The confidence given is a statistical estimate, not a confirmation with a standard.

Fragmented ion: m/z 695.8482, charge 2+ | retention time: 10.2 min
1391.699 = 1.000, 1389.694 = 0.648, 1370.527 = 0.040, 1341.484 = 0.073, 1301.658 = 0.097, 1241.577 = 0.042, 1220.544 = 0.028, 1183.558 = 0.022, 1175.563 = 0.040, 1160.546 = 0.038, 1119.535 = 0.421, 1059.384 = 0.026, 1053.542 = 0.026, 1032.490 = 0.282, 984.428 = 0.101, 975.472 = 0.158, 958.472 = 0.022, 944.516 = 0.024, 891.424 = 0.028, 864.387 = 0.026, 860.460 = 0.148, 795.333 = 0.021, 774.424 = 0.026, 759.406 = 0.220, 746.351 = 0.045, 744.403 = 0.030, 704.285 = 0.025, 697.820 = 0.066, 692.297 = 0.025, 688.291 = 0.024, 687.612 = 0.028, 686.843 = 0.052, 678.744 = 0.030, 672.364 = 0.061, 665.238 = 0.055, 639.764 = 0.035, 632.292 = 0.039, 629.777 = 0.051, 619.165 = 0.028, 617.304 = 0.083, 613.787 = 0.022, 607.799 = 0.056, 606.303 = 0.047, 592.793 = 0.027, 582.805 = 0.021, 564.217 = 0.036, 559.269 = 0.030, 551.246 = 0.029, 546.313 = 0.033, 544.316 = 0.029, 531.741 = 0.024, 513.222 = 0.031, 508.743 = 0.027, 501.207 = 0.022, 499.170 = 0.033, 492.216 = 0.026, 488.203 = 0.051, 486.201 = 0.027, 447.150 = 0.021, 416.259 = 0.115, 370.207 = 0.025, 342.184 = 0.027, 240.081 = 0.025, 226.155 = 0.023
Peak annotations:
416.259  y4
544.316  y5
672.364  y6
759.406  y7
860.460  y8
975.472  y9
1032.490  y10
1119.535  y11
632.292  b7
958.472  y9-NH3
607.799  y12-H2O^2
1301.658  y13-H2O
513.222  b6-H2O
686.843  prec-H2O^2
370.207  int QGLA
Ranking:
#1 ASISGDTSQQGLAR (99%)
Formula: C55H95N19O23 | Theoretical neutral mass: 1389.6848 Da | Share of listed intensity explained: 35% | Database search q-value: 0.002 | Neutral mass: 1389.682 Da | Stretches of unproven order: A1-I3, G11-R14

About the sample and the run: Digestion enzyme: trypsin. Tandem mass spectra were obtained on timsTOF Pro.